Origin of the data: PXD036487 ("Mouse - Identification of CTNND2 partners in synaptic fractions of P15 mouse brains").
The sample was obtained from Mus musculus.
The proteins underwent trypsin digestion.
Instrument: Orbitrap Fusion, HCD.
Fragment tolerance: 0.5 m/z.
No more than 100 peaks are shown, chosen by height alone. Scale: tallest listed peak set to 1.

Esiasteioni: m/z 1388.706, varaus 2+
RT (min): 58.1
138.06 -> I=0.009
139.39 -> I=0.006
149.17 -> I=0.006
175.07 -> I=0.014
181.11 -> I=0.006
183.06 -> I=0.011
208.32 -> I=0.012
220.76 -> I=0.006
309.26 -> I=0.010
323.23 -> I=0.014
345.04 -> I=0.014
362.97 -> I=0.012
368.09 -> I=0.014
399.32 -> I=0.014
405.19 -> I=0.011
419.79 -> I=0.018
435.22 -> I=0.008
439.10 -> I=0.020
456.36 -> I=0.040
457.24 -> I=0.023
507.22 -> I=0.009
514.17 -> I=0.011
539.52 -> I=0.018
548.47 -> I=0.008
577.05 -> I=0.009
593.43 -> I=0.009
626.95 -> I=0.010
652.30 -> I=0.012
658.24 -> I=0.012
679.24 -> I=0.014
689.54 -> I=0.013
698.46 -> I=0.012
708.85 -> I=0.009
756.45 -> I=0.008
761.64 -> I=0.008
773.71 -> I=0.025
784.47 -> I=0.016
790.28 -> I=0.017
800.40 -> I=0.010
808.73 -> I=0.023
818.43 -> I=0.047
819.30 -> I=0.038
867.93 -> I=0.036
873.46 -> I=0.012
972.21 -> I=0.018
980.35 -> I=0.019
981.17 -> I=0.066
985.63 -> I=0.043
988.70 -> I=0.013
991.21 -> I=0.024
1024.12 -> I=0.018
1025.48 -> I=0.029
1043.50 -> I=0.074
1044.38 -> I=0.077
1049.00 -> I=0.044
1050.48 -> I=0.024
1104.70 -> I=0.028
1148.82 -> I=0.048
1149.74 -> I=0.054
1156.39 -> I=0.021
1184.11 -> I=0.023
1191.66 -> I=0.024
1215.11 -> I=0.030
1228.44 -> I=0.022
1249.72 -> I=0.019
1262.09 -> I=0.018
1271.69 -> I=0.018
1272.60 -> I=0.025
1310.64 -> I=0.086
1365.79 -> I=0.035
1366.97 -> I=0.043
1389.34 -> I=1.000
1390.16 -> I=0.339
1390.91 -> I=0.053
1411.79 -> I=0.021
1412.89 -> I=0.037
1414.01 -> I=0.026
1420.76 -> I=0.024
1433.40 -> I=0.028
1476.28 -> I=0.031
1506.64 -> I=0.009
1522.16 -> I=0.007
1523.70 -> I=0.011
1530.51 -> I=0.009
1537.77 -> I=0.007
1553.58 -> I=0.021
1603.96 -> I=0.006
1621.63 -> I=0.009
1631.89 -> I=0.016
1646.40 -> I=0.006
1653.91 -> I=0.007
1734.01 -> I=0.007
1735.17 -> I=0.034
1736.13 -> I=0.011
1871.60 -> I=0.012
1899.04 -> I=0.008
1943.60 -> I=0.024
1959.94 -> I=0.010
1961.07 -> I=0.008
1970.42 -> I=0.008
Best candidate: YSEATEHPGAPPQPPAPLQPALAPPSR (prob. 90%)
Calculated monoisotopic mass: 2775.3980 Da | Bonds covered: 8 of 26 | Protein match: Microtubule-associated protein 6 (Map6, Q7TSJ2) | Location: 33-59 | Organism: Mus musculus | Measured neutral mass: 2775.397 Da | Order not shown by the fragments: Y1-E6, P8-A10, P11-Q13, P15-Q19, P20-A23, P24-S26
Assignments:
| m/z | ion |
|---|---|
| 175.07 | y(1) |
| 456.36 | y(4) |
| 658.24 | y(13) 2+ |
| 790.28 | a(7) |
| 800.40 | b(7)-H2O |
| 808.73 | y(8) |
| 818.43 | b(7) |
| 867.93 | y(17) 2+ |
| 980.35 | y(20) 2+ |
| 1025.48 | b(10)-H2O |
| 1043.50 | b(10) |
| 1049.00 | y(21) 2+ |
| 1365.79 | b(13) |
| 1411.79 | y(14) |
| 1734.01 | y(17) |